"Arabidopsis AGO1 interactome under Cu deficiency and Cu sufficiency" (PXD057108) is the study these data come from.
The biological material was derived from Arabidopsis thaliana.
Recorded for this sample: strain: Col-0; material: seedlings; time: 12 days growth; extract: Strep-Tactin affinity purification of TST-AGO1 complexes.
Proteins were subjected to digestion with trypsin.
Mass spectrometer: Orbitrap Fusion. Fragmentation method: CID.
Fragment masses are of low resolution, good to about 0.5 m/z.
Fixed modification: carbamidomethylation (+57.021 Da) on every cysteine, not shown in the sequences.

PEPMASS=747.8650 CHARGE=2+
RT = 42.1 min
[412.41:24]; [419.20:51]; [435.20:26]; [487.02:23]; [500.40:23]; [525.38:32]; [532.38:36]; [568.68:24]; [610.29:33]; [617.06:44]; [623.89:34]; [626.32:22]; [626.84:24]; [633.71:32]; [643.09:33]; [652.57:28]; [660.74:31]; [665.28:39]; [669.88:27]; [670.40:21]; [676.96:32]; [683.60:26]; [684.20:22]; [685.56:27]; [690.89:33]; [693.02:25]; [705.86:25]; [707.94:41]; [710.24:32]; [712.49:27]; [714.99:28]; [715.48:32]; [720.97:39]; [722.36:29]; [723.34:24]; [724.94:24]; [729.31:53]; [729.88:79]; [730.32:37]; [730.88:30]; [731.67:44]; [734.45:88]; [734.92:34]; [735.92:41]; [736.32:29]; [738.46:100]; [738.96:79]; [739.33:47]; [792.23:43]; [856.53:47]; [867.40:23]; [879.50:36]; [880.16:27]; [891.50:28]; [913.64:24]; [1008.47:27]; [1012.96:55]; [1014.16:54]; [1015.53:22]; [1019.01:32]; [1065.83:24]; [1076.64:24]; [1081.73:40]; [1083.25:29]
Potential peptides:
1. DGIQNSNSFLSQGK (confidence 90%)
PTMs: none
Calculated mass: 1493.7110 Da
Precursor error: +2.9 ppm
Peaks accounted for: 419.20 y4 | 532.38 y5 | 1081.73 y10 | 729.31 b7 | 1076.64 b10 | 500.40 a5 | 738.96 precursor-H2O++